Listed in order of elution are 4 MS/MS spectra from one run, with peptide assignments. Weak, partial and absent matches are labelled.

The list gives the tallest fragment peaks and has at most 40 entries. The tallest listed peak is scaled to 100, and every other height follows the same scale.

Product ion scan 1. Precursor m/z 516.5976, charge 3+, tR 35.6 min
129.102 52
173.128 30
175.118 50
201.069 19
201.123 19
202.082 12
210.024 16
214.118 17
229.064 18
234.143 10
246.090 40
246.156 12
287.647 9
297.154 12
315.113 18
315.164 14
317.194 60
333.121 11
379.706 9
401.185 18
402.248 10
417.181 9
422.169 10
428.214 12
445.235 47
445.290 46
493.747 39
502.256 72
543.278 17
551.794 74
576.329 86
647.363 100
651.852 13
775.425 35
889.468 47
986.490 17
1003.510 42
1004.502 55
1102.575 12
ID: MNSLVNNQAMKAAR
Match confidence: 0.99
Mods: none | Precursor error: +0.1 ppm | Bonds covered: 12 of 13 | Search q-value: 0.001 | Order not fixed by the main ion series: M1-N2
Explained peaks:
175.118: y1
246.156: y2
317.194: y3
445.290: y4
576.329: y5
647.363: y6
775.425: y7
889.468: y8
445.235: y8 2+
1003.510: y9
502.256: y9 2+
1102.575: y10
551.794: y10 2+
651.852: y12 2+
246.090: b2
333.121: b3
379.706: y7-NH3 2+
986.490: y9-NH3
493.747: y9-NH3 2+
543.278: y10-NH3 2+
229.064: b2-NH3
315.113: b3-H2O
173.128: internal SL-CO
201.123: internal SL
202.082: internal NS
214.118: internal VN
297.154: internal NSL-H2O
315.164: internal NSL

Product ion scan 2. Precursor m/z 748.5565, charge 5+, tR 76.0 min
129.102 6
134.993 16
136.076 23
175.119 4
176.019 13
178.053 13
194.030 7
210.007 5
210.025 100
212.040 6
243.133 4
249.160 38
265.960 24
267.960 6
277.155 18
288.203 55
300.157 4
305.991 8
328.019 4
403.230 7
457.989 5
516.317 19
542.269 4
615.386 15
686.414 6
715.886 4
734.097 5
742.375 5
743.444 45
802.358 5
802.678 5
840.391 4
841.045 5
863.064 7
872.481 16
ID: none found

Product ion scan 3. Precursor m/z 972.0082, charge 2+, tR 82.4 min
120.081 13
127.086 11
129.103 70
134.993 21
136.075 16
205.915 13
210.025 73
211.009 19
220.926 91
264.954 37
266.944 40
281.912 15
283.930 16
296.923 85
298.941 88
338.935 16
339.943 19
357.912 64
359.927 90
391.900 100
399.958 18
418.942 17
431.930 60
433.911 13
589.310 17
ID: no peptide assigned

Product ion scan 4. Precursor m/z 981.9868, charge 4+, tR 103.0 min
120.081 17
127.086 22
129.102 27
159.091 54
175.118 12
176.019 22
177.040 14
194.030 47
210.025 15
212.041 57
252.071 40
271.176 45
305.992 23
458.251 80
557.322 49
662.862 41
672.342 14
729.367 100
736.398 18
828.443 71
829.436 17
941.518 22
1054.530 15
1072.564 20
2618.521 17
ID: no confident match

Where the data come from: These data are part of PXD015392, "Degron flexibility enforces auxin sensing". Derived from Arabidopsis thaliana. Digested with trypsin. Instrument of acquisition: Q Exactive Plus.